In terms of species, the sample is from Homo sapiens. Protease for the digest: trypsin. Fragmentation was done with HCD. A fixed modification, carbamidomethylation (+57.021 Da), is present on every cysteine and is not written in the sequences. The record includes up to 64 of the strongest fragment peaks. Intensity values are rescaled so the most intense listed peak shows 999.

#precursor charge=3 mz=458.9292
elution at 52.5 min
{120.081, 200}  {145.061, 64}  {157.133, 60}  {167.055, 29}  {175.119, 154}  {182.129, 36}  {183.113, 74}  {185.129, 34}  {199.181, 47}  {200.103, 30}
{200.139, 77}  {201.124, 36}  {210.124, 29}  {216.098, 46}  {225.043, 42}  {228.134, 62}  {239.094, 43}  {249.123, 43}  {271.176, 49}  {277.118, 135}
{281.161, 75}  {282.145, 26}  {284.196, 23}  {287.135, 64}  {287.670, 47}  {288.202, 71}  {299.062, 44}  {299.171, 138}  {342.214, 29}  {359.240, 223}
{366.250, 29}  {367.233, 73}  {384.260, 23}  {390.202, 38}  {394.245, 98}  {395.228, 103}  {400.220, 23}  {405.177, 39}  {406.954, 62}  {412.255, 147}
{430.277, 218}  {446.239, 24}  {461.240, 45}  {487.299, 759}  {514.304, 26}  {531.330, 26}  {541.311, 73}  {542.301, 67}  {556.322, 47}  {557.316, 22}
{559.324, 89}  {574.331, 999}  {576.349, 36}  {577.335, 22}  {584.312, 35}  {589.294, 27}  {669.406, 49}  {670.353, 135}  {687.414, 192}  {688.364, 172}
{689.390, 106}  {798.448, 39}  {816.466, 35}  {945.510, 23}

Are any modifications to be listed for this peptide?
No modification to report.

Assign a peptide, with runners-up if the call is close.
1. QVAIFELSGAAIR 99%

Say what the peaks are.
120.081: F immonium, 145.061: int. SG, 157.133: int. AI-CO, 175.119: y1, 183.113: int. LS-H2O, 185.129: int. AI, 200.103: int. GAA, 200.139: a2, 201.124: int. LS, 210.124: b2-H2O, 216.098: int. SGA, 228.134: b2, 249.123: int. FE-CO, 271.176: a3, 277.118: int. FE, 281.161: b3-H2O, 282.145: b3-NH3, 284.196: int. VAI, 287.135: int. SGAA, 287.670: y6++, 288.202: y2, 299.171: b3, 342.214: y3-NH3, 359.240: y3, 384.260: a4, 390.202: int. IFE, 394.245: b4-H2O, 395.228: b4-NH3, 400.220: y8-NH3++, 412.255: b4, 430.277: y4, 461.240: int. AIFE, 487.299: y5, 531.330: a5, 541.311: b5-H2O, 542.301: b5-NH3, 556.322: y6-H2O, 559.324: b5, 574.331: y6, 669.406: y7-H2O, 670.353: b6-H2O, 687.414: y7, 688.364: b6, 798.448: y8-H2O, 945.510: b9

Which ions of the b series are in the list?
b2, b3, b4, b5, b6 and b9.